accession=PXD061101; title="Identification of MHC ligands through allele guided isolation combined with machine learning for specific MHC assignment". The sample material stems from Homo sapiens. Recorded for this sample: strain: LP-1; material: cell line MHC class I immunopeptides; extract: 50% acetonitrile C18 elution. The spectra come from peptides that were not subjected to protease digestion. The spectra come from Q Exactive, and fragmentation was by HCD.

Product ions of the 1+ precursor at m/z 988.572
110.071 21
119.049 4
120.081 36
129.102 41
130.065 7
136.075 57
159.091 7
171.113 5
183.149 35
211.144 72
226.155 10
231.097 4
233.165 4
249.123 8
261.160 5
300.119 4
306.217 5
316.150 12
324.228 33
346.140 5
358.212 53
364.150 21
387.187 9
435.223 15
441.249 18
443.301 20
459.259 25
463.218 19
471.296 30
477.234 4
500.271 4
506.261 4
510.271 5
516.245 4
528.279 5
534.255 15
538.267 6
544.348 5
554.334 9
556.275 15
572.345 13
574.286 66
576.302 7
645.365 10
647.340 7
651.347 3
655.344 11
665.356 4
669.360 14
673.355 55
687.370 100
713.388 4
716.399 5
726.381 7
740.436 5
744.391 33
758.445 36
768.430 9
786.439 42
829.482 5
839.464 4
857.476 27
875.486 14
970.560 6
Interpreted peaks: 120.081 is F immonium; 183.149 is a2; 211.144 is b2; 316.150 is TDV internal; 324.228 is b3; 346.140 is FTD-H2O internal; 358.212 is PIF internal; 364.150 is FTD internal; 387.187 is TDVA internal; 443.301 is a4; 459.259 is PIFT internal; 463.218 is FTDV internal; 471.296 is b4; 477.234 is IFTD internal; 500.271 is y5-H2O; 544.348 is a5; 554.334 is b5-H2O; 572.345 is b5; 574.286 is PIFTD internal; 647.340 is y6-H2O; 665.356 is y6; 669.360 is b6-H2O; 673.355 is PIFTDV internal; 687.370 is b6; 758.445 is a7; 768.430 is b7-H2O; 786.439 is b7; 829.482 is a8; 839.464 is b8-H2O; 857.476 is b8; 875.486 is y8; 970.560 is precursor-H2O
What it could be:
1. IPIFTDVAL (99%)
Molecular formula: C48H77N9O13 | Intensity explained: 69% | Bond coverage: 8 of 8 | Organism: Homo sapiens | Measured neutral mass: 987.565 Da